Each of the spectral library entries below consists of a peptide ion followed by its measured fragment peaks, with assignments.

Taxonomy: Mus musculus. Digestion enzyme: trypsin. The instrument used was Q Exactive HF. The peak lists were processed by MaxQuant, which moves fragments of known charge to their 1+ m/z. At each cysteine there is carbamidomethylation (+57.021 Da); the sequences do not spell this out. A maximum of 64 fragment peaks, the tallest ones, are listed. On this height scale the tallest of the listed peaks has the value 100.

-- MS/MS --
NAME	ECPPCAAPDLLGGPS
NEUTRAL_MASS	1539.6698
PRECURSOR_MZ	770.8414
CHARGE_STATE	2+
m/z | INTENSITY | Ion
---: | ---: | ---:
203.102 | 100 | y2
497.217 | 35 | PPCAA internal
171.149 | 26 | 
339.202 | 21 | 
426.180 | 20 | PPCA internal
199.144 | 15 | 
326.170 | 14 | PDL internal
260.124 | 14 | y3
268.164 | 14 | 
371.228 | 13 | 
155.081 | 13 | 
786.292 | 13 | b7
213.087 | 12 | 
355.144 | 12 | CPP internal
272.160 | 12 | 
469.221 | 11 | 
719.342 | 11 | 
709.293 | 10 | 
185.093 | 10 | y2-H2O
755.385 | 9 | y8
127.087 | 9 | 
317.145 | 9 | y4
240.134 | 9 | AAP internal
266.123 | 8 | 
242.114 | 8 | y3-H2O
299.134 | 8 | y4-H2O
178.053 | 8 | 
822.378 | 8 | 
258.144 | 7 | 
398.184 | 7 | 
343.233 | 7 | 
166.053 | 7 | 
290.080 | 6 | b2
335.171 | 6 | 
1006.458 | 6 | 
430.227 | 6 | y5
1070.464 | 6 | 
357.212 | 5 | 
212.138 | 5 | 
129.065 | 5 | 
110.071 | 5 | 
400.163 | 5 | PCAA internal
732.269 | 5 | 
476.260 | 5 | 
264.133 | 5 | 
159.076 | 5 | 
372.169 | 5 | 
195.113 | 4 | 
183.149 | 4 | 
905.411 | 4 | 
668.277 | 4 | 
212.102 | 4 | GGP internal
187.108 | 4 | 
935.451 | 4 | 
695.280 | 4 | 
492.188 | 4 | 
604.316 | 4 | 
626.259 | 3 | 
249.098 | 3 | 
439.256 | 3 | PDLL internal
643.278 | 3 | 
448.266 | 3 | 
411.260 | 3 | 
715.255 | 3 | b6
Confidence: almost certain, 99%